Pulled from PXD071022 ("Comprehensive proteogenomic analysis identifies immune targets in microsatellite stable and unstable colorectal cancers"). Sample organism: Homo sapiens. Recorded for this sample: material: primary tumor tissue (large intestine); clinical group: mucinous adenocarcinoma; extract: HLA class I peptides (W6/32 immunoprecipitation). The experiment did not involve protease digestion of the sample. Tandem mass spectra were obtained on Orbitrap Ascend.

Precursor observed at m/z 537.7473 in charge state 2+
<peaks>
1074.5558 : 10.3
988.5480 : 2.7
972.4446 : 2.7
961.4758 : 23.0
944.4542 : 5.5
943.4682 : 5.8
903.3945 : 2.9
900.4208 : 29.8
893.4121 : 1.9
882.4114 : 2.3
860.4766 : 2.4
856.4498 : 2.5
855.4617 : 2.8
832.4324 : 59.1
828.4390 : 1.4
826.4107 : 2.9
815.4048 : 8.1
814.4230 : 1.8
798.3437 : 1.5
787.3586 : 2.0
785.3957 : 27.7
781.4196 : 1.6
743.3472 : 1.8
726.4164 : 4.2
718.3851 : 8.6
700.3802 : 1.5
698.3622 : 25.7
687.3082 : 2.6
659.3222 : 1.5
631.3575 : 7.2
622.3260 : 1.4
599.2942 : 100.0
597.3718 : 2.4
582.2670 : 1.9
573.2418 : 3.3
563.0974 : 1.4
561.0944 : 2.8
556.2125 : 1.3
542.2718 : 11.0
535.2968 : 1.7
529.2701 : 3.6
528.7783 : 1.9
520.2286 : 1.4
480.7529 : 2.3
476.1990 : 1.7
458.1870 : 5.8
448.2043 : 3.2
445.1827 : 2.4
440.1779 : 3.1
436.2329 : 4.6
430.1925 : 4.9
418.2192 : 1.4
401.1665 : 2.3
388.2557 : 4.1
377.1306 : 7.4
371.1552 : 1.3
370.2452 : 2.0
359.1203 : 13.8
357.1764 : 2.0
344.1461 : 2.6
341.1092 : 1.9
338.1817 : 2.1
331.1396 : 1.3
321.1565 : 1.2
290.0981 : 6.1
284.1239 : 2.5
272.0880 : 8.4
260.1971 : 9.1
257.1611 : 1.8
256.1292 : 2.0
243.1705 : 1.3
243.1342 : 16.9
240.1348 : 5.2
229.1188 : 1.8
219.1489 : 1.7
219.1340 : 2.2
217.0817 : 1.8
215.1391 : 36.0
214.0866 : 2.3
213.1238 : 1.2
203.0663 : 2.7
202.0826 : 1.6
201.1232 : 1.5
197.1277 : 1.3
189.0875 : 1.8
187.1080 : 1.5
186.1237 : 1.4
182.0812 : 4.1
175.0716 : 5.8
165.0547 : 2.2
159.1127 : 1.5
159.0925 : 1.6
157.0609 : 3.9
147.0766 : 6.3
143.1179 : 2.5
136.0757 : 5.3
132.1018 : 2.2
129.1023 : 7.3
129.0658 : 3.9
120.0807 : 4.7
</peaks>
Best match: SSDSVGGFRY
Estimated probability: 99%
Alternatives: none
Molecular formula: C46H67N13O17
Matched intensity: 46%
Backbone bonds with an ion: 7 of 9
Order not fixed by the main ion series: G7-F8
Peak labels: 120.0807 (Imm-F) | 136.0757 (Imm-Y) | 147.0766 (a2) | 157.0609 (b2-18) | 159.1127 (internal-SV-28) | 175.0716 (b2) | 182.0812 (y1) | 187.1080 (internal-SV) | 203.0663 (internal-SD) | 272.0880 (b3-18) | 290.0981 (b3) | 321.1565 (y2-17) | 338.1817 (y2) | 359.1203 (b4-18) | 377.1306 (b4) | 418.2192 (internal-GGFR) | 448.2043 (a5) | 458.1870 (b5-18) | 476.1990 (b5) | 542.2718 (y4) | 582.2670 (y5-17) | 599.2942 (y5) | 698.3622 (y6) | 785.3957 (y7) | 882.4114 (y8-18) | 893.4121 (b9) | 900.4208 (y8)
Probably mixed in: LENSGWQKI (2+, m/z 537.78): 132.1018 (y1) | 243.1342 (b2) | 260.1971 (y2) | 357.1764 (b3) | 388.2557 (y3) | 631.3575 (y5) | 687.3082 (b6) | 718.3851 (y6) | 832.4324 (y7) | 943.4682 (b8) | 961.4758 (y8)